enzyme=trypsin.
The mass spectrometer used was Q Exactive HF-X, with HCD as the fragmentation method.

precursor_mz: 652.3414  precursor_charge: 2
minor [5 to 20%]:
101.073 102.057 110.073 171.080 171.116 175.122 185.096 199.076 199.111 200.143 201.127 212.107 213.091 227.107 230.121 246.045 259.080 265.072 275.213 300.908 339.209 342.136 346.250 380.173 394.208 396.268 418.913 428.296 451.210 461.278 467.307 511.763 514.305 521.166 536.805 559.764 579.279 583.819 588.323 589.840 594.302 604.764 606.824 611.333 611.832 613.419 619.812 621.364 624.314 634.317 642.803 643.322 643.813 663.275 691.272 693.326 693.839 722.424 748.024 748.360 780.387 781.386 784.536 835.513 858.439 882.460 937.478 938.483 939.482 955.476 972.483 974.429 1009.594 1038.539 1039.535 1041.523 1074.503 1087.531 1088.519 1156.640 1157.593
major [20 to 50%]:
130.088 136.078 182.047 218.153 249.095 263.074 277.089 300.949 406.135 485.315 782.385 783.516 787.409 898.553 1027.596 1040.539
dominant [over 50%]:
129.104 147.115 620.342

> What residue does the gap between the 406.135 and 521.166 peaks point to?
Measured gap 115.031 versus residue mass 115.027: a match to aspartate (D).

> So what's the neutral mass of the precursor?
In daltons, 1302.668, from (m/z − 1.00728) × 2.

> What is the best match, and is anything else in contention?
M[+15.9949]EEDGLKGPIAK (very strong, 99%)

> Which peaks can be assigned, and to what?
* 102.057 = imm(E)
* 129.104 = y1-H2O
* 130.088 = y1-NH3
* 147.115 = y1
* 200.143 = y2-H2O
* 201.127 = y2-NH3
* 213.091 = b2-CH4SO
* 218.153 = y2
* 249.095 = a2
* 259.080 = b2-H2O
* 277.089 = b2
* 339.209 = internal GPIA
* 342.136 = b3-CH4SO
* 396.268 = internal LKGP
* 406.135 = b3
* 428.296 = y4
* 485.315 = y5
* 514.305 = y10 2+
* 521.166 = b4
* 613.419 = y6
* 620.342 = parent-CH4SO 2+
* 663.275 = a6
* 691.272 = b6
* 783.516 = y8
* 898.553 = y9
* 1009.594 = y10-H2O
* 1027.596 = y10
* 1156.640 = y11